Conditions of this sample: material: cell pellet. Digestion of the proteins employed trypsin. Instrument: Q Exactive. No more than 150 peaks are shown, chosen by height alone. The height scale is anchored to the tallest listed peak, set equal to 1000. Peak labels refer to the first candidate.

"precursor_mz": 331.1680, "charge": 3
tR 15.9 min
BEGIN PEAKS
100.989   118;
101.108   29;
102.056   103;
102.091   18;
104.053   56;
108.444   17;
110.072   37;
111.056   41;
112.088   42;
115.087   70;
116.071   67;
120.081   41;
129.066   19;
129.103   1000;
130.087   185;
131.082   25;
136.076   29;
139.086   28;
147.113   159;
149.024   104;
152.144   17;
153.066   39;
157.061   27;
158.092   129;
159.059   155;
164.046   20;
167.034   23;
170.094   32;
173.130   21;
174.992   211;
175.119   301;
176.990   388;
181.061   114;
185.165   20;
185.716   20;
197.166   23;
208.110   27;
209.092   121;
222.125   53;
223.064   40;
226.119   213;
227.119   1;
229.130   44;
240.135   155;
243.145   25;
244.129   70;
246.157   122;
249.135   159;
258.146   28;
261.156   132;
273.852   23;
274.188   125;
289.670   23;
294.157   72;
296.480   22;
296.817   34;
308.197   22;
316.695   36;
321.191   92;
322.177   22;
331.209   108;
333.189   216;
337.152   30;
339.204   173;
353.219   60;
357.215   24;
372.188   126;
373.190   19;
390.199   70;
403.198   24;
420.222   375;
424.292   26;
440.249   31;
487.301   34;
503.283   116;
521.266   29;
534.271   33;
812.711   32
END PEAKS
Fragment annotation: 147.113 = y1 +K | 261.156 = y2 +N | 131.082 = y2^2 | 390.199 = y3 +E | 503.283 = y4 +I | 129.103 = y1-18 | 130.087 = y1-17 | 243.145 = y2-18 | 244.129 = y2-17 | 372.188 = y3-18 | 101.108 = Imm-K | 102.056 = Imm-E | 104.053 = Imm-M | 373.190 = y3-18 isotope
Candidate sequences: {"NMDKIENK": "90%"}
Mods: none
Matched intensity: 31%
Cleavages seen: 4 of 7
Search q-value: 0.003
From protein: SpoIIE family protein phosphatase (FUT82_11445, A0A0B7GXX5)
Position in protein: 482-489
Residues whose order the peaks leave open: N1-K4